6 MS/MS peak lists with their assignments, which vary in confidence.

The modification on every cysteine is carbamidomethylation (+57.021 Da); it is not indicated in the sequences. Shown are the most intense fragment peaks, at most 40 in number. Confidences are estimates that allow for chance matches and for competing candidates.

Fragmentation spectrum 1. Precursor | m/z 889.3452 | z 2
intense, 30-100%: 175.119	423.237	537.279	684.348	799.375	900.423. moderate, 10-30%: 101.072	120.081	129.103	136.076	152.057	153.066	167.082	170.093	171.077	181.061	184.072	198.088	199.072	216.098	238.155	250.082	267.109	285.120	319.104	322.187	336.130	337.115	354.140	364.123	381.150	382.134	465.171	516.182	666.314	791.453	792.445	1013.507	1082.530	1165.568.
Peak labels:
ion	m/z
y1	175.119
y2	322.187
y3	423.237
y4	537.279
y5	684.348
y6	799.375
y7	900.423
y8	1013.507
b2	216.098
y9-H3PO4	1082.530
b2-H2O	198.088
b2-NH3	199.072
b3-H3PO4	285.120
a1	101.072
internal-TS[Phospho]L-H2O	364.123
internal-TS[Phospho]L	382.134
imm. F	120.081
Peptide call: QSS[Phospho]NTS[Phospho]LTDFNTFR
Assignment confidence: 0.65
Alternatives: QSSNT[Phospho]S[Phospho]LTDFNTFR, probability 0.25

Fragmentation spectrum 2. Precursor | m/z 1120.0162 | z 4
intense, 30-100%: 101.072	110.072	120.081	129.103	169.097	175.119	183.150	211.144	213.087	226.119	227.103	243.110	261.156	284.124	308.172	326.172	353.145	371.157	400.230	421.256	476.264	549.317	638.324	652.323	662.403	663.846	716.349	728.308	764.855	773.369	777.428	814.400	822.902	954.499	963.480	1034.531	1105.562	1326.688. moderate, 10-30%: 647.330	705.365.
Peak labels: none
Peptide call: unassigned

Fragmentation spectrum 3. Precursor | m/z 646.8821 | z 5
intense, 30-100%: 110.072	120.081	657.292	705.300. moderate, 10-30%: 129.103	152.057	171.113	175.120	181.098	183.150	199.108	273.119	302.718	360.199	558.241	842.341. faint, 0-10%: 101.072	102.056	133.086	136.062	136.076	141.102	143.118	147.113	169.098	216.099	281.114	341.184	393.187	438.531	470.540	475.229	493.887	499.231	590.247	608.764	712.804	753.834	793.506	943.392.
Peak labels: none
Peptide call: no reliable match

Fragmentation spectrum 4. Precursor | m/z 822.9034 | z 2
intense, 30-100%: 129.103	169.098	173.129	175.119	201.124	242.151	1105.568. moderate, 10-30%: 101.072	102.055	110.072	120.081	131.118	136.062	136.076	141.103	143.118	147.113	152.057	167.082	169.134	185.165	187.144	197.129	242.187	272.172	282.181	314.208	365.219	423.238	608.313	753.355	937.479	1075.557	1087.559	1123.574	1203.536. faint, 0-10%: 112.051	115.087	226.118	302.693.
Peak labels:
ion	m/z
y1	175.119
y3	423.238
y11	1203.536
b2	201.124
b3	314.208
y7-H3PO4	753.355
y9-H3PO4	937.479
y11-H3PO4	1105.568
a2	173.129
internal-PA-CO	141.103
internal-PA	169.098
internal-QP	226.118
internal-IQ	242.151
internal-PAL	282.181
imm. Q	101.072
imm. F	120.081
Peptide call: SLIQPALAS[Phospho]SSSFTR
Assignment confidence: 0.50
Alternatives: SLIQPALASS[Phospho]SSFTR, probability 0.20; SLIQPALASSSS[Phospho]FTR, probability 0.15; SLIQPALASSS[Phospho]SFTR, probability 0.15

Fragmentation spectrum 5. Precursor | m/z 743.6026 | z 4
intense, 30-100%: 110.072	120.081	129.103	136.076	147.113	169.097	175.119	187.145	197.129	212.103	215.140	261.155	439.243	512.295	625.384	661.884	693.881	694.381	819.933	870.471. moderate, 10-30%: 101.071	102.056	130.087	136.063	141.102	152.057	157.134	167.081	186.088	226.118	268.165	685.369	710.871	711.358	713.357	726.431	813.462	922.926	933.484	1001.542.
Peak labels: none
Peptide call: none found

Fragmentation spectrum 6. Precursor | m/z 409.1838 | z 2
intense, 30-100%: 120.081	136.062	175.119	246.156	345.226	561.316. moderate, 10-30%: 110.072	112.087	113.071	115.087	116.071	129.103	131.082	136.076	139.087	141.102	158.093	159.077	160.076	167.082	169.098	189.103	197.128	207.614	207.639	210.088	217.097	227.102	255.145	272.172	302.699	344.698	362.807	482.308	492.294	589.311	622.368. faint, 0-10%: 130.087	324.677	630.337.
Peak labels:
ion	m/z
y1	175.119
y2	246.156
y3	345.226
y4	492.294
b2	159.077
y1-NH3	158.093
y5-H3PO4	561.316
y6-H3PO4²⁺	324.677
a2	131.082
imm. R-NH3	112.087
imm. F	120.081
Peptide call: ASS[Phospho]FVAR
Assignment confidence: 0.98

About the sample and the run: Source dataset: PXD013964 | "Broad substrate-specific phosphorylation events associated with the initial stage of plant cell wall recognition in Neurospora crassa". The sample analysed here came from Neurospora crassa. The instrument used was Q Exactive.